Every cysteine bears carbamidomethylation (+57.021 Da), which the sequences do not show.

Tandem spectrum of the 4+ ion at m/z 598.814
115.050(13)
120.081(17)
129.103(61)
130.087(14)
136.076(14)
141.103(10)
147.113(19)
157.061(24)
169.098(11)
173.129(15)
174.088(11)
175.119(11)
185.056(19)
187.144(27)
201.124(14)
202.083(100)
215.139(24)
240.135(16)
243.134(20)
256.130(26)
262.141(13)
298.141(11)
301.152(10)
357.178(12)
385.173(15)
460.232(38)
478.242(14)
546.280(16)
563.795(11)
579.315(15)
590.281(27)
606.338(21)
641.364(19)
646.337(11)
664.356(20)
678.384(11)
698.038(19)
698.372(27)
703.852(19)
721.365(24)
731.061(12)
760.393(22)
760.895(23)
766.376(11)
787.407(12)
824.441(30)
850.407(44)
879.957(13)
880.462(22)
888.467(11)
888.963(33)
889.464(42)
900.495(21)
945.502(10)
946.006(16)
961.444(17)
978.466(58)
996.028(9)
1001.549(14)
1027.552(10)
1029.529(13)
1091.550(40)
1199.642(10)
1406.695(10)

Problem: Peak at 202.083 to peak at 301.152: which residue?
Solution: The residue matching the gap of 99.069 is valine (V), residue mass 99.068.

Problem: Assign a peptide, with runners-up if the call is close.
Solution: SNVTTIEKLDSILQEDKW[Oxidation]TR
ID confidence: 0.99

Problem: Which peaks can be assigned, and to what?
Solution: y1 at 175.119; y3 at 478.242; y4 at 606.338; y5 at 721.365; y6 at 850.407; y7 at 978.466; y8 at 1091.550; y8++ at 546.280; y10++ at 646.337; y11 at 1406.695; y11++ at 703.852; y12++ at 760.393; y13++ at 824.441; y14++ at 888.963; y15++ at 945.502; y16++ at 996.028; y16+++ at 664.356; y17+++ at 698.038; y18+++ at 731.061; b2 at 202.083; b3 at 301.152; y3-H2O at 460.232; y7-NH3 at 961.444; y14-H2O++ at 879.957; b2-NH3 at 185.056; b4-NH3 at 385.173; a2 at 174.088; int(VT-CO) at 173.129; int(TI-CO) at 187.144; int(VT) at 201.124; int(TI) at 215.139; int(IE) at 243.134; y17+++ 13C at 698.372; y12++ 13C at 760.895; y14-H2O++ 13C at 880.462; y14++ 13C at 889.464; y15++ 13C at 946.006

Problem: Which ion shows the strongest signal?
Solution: The ion b2 gives the peak at m/z 202.083; it corresponds to the first 2 residues (SN), charge 1+.

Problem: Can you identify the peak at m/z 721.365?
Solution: m/z 721.365 is due to y5, that is, the last 5 residues (DKWTR), charge 1+.

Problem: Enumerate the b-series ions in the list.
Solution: b2 and b3.